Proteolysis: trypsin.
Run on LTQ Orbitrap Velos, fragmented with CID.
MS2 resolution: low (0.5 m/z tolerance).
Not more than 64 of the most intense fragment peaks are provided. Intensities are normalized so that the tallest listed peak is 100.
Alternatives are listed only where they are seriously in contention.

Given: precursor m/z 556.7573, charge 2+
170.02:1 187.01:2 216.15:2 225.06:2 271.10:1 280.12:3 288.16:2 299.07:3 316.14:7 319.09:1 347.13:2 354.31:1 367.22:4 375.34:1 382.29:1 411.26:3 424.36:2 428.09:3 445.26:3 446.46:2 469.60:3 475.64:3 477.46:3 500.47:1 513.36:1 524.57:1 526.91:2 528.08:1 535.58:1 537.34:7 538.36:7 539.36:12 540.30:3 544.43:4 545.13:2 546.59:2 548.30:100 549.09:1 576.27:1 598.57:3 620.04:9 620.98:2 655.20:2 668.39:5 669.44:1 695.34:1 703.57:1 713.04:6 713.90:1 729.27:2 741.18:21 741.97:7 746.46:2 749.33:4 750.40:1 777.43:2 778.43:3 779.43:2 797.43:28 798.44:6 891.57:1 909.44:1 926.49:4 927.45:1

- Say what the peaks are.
  y7	797.43
y5	537.34
b2	316.14
y7 13C	798.44
y6	668.39
y8	926.49
y3	367.22
b3	445.26
y6 13C	669.44
y8 13C	927.45

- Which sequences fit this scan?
  WEEMGLYGK
Estimated probability: 99%
Could also be: nothing close

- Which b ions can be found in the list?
  b2 and b3.